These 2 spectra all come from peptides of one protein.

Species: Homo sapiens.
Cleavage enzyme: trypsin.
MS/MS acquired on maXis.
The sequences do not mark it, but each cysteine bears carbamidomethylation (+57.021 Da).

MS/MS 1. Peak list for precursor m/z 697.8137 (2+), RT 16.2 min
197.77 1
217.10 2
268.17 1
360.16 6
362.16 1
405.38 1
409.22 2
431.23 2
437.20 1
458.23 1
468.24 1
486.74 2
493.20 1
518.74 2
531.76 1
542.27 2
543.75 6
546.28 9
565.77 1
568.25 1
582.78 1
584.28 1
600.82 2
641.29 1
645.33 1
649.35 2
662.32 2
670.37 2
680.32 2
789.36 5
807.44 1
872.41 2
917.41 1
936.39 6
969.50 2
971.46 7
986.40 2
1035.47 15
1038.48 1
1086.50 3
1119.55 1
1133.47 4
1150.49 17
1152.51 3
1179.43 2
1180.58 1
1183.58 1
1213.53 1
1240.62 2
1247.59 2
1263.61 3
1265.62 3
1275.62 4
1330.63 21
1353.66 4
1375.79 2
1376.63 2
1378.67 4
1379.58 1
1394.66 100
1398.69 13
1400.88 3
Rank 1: MLDVM[Oxidation]QDHFSR
Assignment confidence: 99%
Explained peaks: b3 = 360.16, y3 = 409.22, y4 = 546.28, y6 = 789.36, y7 = 936.39, y8-64 = 971.46, b8 = 986.40, y8 = 1035.47, y9-64 = 1086.50, b9 = 1133.47, y9 = 1150.49

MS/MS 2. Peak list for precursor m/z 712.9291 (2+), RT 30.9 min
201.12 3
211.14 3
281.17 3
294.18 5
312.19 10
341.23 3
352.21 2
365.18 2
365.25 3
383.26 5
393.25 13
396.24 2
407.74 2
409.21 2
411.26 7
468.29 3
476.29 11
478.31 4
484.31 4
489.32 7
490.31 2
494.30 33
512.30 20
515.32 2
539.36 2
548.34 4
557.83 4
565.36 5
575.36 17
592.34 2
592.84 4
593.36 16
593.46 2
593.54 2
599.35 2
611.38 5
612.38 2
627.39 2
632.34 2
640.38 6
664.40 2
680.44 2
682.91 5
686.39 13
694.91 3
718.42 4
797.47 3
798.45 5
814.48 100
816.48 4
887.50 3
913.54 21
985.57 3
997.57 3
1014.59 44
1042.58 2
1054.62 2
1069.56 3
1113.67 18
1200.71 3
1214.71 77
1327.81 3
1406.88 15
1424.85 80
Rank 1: PITVTVPVEVSRK
Assignment confidence: 99%
Explained peaks: int(TV) = 201.12, b2 = 211.14, b3-18 = 294.18, b3 = 312.19, b4-18 = 393.25, y7^2 = 407.74, b4 = 411.26, a5 = 484.31, y4 = 489.32, b5-18 = 494.30, b5 = 512.30, b6-18 = 593.36, y11-17^2 = 599.35, b6 = 611.38, y12^2 = 664.40, y7 = 814.48, y8 = 913.54, y9-17 = 997.57, y9 = 1014.59, y10 = 1113.67, y11 = 1214.71, y12 = 1327.81, precursor = 1424.85

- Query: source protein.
  Clusterin (CLU, P10909).

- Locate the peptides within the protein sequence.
  MLDVMQDHFSR (172-182), PITVTVPVEVSRK (414-426).

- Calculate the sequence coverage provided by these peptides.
  Covered residues: 24/449 (5%).